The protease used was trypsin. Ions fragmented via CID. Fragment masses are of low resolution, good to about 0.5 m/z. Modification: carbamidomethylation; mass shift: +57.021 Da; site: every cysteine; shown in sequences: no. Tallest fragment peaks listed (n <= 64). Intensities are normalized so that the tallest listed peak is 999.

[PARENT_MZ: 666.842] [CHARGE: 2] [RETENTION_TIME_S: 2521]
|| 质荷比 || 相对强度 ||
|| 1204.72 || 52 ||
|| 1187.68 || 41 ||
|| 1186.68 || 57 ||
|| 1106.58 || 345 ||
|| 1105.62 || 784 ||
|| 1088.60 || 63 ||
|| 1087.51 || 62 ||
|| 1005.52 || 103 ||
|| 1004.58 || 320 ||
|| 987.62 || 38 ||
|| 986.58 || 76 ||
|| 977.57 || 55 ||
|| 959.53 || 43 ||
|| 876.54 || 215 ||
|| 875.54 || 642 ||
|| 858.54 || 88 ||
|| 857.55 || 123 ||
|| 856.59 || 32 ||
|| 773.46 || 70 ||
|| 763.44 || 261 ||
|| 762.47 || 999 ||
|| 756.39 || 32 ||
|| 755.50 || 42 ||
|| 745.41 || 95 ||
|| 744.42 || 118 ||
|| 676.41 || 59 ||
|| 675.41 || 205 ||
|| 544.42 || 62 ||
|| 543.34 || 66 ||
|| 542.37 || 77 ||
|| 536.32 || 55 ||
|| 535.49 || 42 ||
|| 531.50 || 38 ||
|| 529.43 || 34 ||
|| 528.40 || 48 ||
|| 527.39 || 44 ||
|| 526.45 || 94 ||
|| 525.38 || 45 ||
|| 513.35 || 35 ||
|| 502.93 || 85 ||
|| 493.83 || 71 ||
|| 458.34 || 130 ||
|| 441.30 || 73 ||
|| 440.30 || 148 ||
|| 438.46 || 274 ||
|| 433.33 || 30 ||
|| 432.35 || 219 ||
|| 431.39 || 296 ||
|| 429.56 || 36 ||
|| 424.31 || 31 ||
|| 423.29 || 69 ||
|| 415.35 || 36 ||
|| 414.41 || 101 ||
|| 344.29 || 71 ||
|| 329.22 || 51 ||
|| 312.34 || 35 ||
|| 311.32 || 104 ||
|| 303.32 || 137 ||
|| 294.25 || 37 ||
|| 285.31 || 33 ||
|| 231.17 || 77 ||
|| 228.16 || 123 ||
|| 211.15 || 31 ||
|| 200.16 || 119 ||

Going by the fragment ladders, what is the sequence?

In neutral form, the 2+ precursor at m/z 666.842 has a mass of 1331.669 Da.

y series, reading in from the C-terminus, initial value water plus a proton (19.018):
y2 303.32: +284.30 = a mass that would fit F + H, or H + M(+15.99), or K/Q + R
y3 431.39: +128.07 = K/Q
y5 675.41: +244.02 = a mass that would fit D + E, or F + P, or L/I + M, or M(+15.99) + P
y6 762.47: +87.06 = S
y7 875.54: +113.07 = L/I
y8 1004.58: +129.04 = E
y9 1105.62: +101.04 = T
Subtract the last y ion from the whole peptide (MH+): 227.06 = a mass that would fit A + R, or K/Q + V, or L/I + N

b ions read from the N-terminal end; the starting point is a proton (1.007):
b2 228.16: +227.15 = a mass that would fit A + R, or K/Q + V, or L/I + N
b3 329.22: +101.06 = T
b4 458.34: +129.12 = E
b ion 773.46: +315.12 = a mass that would fit E + W
b ion 1186.68: +413.22 = residues left unassigned
(MH+ - H2O) less the final b ion: 127.99 = K/Q

Between the cleavages of b 773.46 and y 675.41, by the precursor mass: 115.19 = D
Between the cleavages of b 773.46 and y 431.39, by the precursor mass: 128.83 = E
Between the cleavages of b 1186.68 and y 303.32, by the precursor mass: 156.32 = R

So far the sequence reads [227.15 Da]TELSDE(K/Q)R(K/Q), with masses in place of the unread parts. Any L could be I.

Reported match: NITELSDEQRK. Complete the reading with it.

227.15: NI, 227.127 by calculation
Total: 1331.668 Da calculated, 1331.669 Da from the precursor.

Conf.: firm, 99%
Ion assignments: 762.47 = y6, 1105.62 = y9, 875.54 = y7, 1106.58 = y9 M+1, 1004.58 = y8, 431.39 = y3, 438.46 = y7^2, 763.44 = y6 M+1, 876.54 = y7 M+1, 675.41 = y5, 440.30 = b4-H2O, 303.32 = y2, 458.34 = b4, 857.55 = y7-H2O, 228.16 = b2, 200.16 = a2, 744.42 = y6-H2O, 311.32 = b3-H2O, 1005.52 = y8 M+1, 414.41 = y3-NH3, 502.93 = y8^2, 542.37 = y4-H2O, 986.58 = y8-H2O, 773.46 = b7, 1088.60 = y9-NH3, 1087.51 = y9-H2O, 676.41 = y5 M+1, 1186.68 = b10, 329.22 = b3, 755.50 = b7-H2O, 1187.68 = b10 M+1, 415.35 = y3-NH3 M+1, 285.31 = y2-H2O, 211.15 = b2-NH3